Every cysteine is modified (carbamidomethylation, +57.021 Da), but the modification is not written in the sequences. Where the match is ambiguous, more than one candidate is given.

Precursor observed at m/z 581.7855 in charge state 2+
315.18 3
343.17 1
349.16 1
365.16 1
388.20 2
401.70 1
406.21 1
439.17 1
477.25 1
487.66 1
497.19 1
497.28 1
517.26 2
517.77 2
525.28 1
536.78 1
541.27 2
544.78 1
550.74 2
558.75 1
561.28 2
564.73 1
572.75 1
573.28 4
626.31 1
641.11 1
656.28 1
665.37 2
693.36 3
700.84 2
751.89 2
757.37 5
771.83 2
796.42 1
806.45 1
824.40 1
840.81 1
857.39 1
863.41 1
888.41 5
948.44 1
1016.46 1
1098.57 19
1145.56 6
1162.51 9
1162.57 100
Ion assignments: 406.21 (y3); 477.25 (y4); 343.17 (b3); 757.37 (b7); 888.41 (b8); 1016.46 (b9); 388.20 (y3-H2O); 525.28 (b5-CH4SO); 693.36 (b7-CH4SO); 315.18 (a3); 573.28 (parent-NH3^2); 1162.57 (parent)
Proposed sequence: RGEM[+15.9949]VPAMQK
How sure: probable
Next best: none
Theoretical neutral mass: 1161.5634 Da
Precursor error: -6.0 ppm
Cleavages seen: 5 of 9
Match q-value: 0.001
Source protein: Peptidase M16 domain protein (Amuc_0576, B2UPD6)
Observed mass: 1161.556 Da

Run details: Species: Akkermansia muciniphila ATCC BAA-835. The sample: strain: ATCC BAA-835; treatment: monoculture; medium: BHI base medium; material: cell pellet; time: 24 h. The enzyme used for digestion was trypsin. Tandem mass spectra were obtained on timsTOF Pro.